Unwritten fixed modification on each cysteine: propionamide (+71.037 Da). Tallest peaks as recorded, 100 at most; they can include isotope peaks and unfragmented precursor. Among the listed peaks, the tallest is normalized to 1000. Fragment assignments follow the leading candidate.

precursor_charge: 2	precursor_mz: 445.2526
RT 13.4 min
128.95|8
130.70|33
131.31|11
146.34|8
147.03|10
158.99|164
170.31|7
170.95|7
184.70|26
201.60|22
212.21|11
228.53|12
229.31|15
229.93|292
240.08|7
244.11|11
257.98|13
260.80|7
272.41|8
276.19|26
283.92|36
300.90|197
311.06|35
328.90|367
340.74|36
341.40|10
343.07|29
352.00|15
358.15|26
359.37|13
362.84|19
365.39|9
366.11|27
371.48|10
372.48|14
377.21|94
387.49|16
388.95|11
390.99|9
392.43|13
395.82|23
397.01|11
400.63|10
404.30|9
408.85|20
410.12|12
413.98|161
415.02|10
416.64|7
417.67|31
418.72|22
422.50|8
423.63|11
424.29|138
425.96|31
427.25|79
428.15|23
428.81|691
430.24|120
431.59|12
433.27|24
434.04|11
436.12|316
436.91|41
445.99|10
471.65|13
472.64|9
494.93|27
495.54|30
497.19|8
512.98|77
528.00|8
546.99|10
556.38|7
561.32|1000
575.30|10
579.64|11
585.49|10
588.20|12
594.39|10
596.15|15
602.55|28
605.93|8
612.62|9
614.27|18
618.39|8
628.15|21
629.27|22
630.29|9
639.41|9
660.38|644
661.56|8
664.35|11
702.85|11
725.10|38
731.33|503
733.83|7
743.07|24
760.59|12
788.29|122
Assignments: y5 = 561.32, y6 = 660.38, y7 = 731.33, b4 = 328.90, p-H2O++ = 436.12, b3 = 229.93, b2 = 158.99, b5-H2O = 424.29, y8 = 788.29, y4-H2O = 430.24, y3 = 377.21, b4-H2O = 311.06, y7++ = 366.11, y2 = 276.19, y6 M+1 = 661.56
Peptide call: TGAVLATEK
Match confidence: high
Formula: C38H68N10O14
Mass error: -1.1 ppm
Explained intensity: 61%
Bonds covered: 6 of 8
Species: Desulfovibrio falkowii
Precursor neutral mass: 888.491 Da
Order taken from the database: L5-A6, E8-K9

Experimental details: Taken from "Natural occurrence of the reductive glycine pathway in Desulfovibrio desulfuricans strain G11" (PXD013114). Source species: Desulfovibrio falkowii. Recorded for this sample: strain: G11 (DSM 7057); material: cells; medium: heterotrophic (acetate/H2/CO2/sulphate); time: late exponential phase. The sample was digested using trypsin. Mass spectrometer LTQ Orbitrap, fragmentation CID. Fragment masses are of low resolution, good to about 0.5 m/z.